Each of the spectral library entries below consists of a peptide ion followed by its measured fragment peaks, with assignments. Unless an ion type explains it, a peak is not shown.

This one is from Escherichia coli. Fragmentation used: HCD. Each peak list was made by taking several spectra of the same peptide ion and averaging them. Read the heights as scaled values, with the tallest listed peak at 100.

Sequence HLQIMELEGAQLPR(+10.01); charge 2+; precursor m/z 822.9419
#1 101.071   12 = imm. Q
#2 102.055   6 = imm. E
#3 110.071   100 = imm. H
#4 129.066   6 = internal-GA
#5 183.149   11 = internal-LP-CO
#6 185.127   13 = y1
#7 211.143   9 = internal-LP
#8 223.155   60 = a2
#9 251.150   55 = b2
#10 261.090   5 = internal-ME
#11 282.179   13 = y2
#12 361.197   49 = b3-H2O
#13 379.208   10 = b3
#14 651.380   21 = y6
#15 780.422   7 = y7
#16 893.507   13 = y8
#17 1022.548   10 = y9
#18 1153.588   18 = y10
#19 1266.672   13 = y11
#20 1377.711   8 = y12-NH3
#21 1394.730   15 = y12
Confidence in the match: near certain, 99%

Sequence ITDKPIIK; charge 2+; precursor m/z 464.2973
#1 129.103   79 = y1-H2O
#2 130.087   46 = y1-NH3
#3 147.113   55 = y1
#4 183.149   18 = internal-PI-CO
#5 187.144   48 = a2
#6 197.129   12 = b2-H2O
#7 211.144   42 = internal-PI
#8 215.139   16 = b2
#9 244.129   14 = internal-DK
#10 260.197   34 = y2
#11 324.228   30 = internal-PII
#12 339.241   10 = internal-KPI
#13 407.756   38 = y7 2+
#14 452.323   19 = y4-H2O
#15 470.334   100 = y4
#16 555.315   23 = b5
#17 598.430   53 = y5
#18 640.402   11 = a6
#19 668.399   33 = b6
#20 713.458   45 = y6
#21 814.503   73 = y7
Confidence in the match: near certain, 99%